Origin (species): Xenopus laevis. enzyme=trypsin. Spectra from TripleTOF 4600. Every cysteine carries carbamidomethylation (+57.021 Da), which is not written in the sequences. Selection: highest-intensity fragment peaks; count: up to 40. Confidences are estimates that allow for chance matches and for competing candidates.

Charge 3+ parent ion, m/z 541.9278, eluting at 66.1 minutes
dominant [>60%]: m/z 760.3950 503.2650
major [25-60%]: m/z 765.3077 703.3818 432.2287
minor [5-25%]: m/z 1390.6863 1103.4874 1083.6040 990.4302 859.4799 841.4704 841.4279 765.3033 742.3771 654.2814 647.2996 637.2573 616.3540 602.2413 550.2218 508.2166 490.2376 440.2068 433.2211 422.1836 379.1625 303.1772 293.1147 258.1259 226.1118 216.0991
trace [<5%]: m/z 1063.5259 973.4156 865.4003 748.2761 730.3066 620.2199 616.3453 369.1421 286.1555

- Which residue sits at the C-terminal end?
  Arginine [R].

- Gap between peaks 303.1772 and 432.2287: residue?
  The interval measures 129.0515 and matches glutamate (E), residue mass 129.0426.

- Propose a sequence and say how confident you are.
  SQYEEQVGSLAEQR (99%)

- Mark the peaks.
  b2 216.0991
y2-NH3 286.1555
int YE 293.1147
y2 303.1772
b3 379.1625
y3 432.2287
y4 503.2650
b4 508.2166
int QYEE 550.2218
y5 616.3453
b5-NH3 620.2199
b5 637.2573
y6 703.3818
y7-H2O 742.3771
b6-NH3 748.2761
y7 760.3950
b6 765.3033
y8-H2O 841.4704
y8 859.4799
b9-H2O 990.4302
b10-H2O 1103.4874
y12-H2O 1390.6863

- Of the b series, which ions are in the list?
  b2, b3, b4, b5 and b6.